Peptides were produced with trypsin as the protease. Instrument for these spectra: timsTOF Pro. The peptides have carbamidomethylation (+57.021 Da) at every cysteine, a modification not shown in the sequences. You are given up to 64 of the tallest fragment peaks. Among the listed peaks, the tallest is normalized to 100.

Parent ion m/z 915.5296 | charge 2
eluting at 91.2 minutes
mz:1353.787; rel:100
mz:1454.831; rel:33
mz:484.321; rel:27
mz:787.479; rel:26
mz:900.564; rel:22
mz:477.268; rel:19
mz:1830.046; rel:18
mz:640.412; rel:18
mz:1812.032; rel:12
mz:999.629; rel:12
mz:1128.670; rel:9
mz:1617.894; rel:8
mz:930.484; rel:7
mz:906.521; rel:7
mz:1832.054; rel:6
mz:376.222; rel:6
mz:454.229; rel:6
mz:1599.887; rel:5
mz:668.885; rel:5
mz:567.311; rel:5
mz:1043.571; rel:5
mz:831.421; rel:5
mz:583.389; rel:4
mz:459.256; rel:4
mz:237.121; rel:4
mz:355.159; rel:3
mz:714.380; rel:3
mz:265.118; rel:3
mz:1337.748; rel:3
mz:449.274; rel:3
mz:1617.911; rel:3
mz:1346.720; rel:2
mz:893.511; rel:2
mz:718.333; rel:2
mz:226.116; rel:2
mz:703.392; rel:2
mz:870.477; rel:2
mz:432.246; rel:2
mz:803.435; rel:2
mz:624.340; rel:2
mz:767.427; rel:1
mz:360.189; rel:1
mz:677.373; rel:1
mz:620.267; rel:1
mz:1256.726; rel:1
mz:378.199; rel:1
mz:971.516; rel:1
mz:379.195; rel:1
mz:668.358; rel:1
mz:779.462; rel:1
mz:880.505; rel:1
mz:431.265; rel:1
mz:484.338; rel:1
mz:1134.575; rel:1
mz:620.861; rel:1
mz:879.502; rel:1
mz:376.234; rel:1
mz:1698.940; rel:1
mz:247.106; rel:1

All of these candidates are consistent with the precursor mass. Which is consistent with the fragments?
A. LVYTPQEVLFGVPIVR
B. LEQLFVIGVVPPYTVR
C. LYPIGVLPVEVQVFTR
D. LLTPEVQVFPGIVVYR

A, that is, LVYTPQEVLFGVPIVR. Matched b and y ion counts: 17 for A, 0 for B, 0 for C and 2 for D.

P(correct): 0.99
Assignments: 484.321 -> y4, 583.389 -> y5 +V, 640.412 -> y6 +G, 787.479 -> y7 +F, 900.564 -> y8 +L, 999.629 -> y9 +V, 1128.670 -> y10 +E, 1256.726 -> y11 +Q, 1353.787 -> y12 +P, 1454.831 -> y13 +T, 1617.894 -> y14 +Y, 376.222 -> b3 +LVY, 477.268 -> b4 +T, 831.421 -> b7 +PQE, 930.484 -> b8 +V, 1043.571 -> b9 +L, 1346.720 -> b12 +FGV, 668.885 -> y12-NH3²⁺, 1599.887 -> y14-H2O, 1698.940 -> y15-H2O, 459.256 -> b4-H2O, 449.274 -> a4, 906.521 -> precursor-H2O²⁺, 1830.046 -> precursor, 226.116 -> int PQ, 237.121 -> int YT-CO, 247.106 -> int YT-H2O, 265.118 -> int YT, 355.159 -> int PQE, 454.229 -> int PQEV, 567.311 -> int PQEVL, 714.380 -> int PQEVLF